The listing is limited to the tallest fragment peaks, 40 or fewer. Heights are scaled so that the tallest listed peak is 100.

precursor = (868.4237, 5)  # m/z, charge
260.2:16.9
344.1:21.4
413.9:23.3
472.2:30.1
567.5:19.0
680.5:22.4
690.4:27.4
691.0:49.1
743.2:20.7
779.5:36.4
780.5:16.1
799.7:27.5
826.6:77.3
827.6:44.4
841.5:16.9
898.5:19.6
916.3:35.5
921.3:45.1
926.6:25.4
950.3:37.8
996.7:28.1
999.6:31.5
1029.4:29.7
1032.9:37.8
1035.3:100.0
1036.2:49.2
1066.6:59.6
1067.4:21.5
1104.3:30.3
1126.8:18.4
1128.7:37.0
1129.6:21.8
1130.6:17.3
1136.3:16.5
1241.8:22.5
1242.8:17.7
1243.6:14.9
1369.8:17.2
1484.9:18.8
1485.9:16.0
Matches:
  C(+305.07)SEGSFLLTTFPRPVTVEPMDQLDDEEGLPEKLVIK | 35%
Assignments: y2 260.2, y4 472.2, y7 826.6, y7++ 413.9, y9 996.7, y12 1369.8, y13 1484.9, y13++ 743.2, y14++ 799.7, y18++ 1035.3, y18+++ 690.4, y25+++ 950.3, y27+++ 1032.9, y28+++ 1066.6, y29+++ 1104.3, b6 916.3, b7 1029.4, b18-H2O++ 1126.8, y16++ or b14++ 921.3, y7 iso1 827.6, y13 iso1 1485.9

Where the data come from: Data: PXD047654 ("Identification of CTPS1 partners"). The sample derives from Homo sapiens. Conditions of this sample: strain: HEK293T; material: cells; extract: GFP-Trap immunoprecipitate, on-bead tryptic digest. For digestion, trypsin was used. Note that the data were acquired on Orbitrap Fusion with HCD fragmentation. MS2 resolution: low (0.5 m/z tolerance).